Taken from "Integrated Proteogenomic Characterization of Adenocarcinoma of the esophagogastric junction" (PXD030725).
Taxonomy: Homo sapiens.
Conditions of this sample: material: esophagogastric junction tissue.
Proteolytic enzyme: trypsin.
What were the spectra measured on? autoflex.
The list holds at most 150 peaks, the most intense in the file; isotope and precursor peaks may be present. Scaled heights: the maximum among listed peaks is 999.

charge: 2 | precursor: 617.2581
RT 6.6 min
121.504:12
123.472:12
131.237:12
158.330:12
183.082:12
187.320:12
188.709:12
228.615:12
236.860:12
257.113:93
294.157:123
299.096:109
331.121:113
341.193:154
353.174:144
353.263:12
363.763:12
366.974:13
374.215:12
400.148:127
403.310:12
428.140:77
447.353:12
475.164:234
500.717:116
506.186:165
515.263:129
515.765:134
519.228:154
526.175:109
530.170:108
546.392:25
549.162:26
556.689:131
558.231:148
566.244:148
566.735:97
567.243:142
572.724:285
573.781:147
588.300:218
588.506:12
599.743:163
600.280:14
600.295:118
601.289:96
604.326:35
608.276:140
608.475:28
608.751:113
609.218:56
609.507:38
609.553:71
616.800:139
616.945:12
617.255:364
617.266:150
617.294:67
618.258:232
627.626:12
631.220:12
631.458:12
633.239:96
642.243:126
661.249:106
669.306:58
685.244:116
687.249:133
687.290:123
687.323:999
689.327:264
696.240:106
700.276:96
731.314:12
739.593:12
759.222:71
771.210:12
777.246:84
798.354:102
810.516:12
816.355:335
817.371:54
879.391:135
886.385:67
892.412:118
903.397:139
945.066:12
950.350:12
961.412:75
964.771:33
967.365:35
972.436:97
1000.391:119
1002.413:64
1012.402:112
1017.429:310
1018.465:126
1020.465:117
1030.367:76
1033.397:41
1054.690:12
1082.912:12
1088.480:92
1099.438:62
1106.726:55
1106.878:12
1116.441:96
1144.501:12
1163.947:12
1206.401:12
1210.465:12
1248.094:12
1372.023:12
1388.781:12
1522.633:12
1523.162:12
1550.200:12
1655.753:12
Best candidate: TDNSESC[Carbamidomethyl]VHGK [99%]
Theoretical neutral mass: 1232.5092 Da | Precursor mass error: -6.1 ppm | Explained intensity: 32% | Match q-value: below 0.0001 | Species: Homo sapiens | Order taken from the database: C7-V8, G10-K11
Fragment matches: 294.157 (internal VHG), 331.121 (b3), 341.193 (y3), 400.148 (b4-18), 500.717 (y9-17(2+)), 530.170 (b5-17), 558.231 (y10-17(2+)), 566.735 (y10(2+)), 600.295 (y5), 608.751 (precursor-17(2+)), 669.306 (y6-18), 687.323 (y6), 777.246 (b7-17), 798.354 (y7-18), 816.355 (y7), 886.385 (y8-17), 903.397 (y8), 1017.429 (y9), 1030.367 (b9)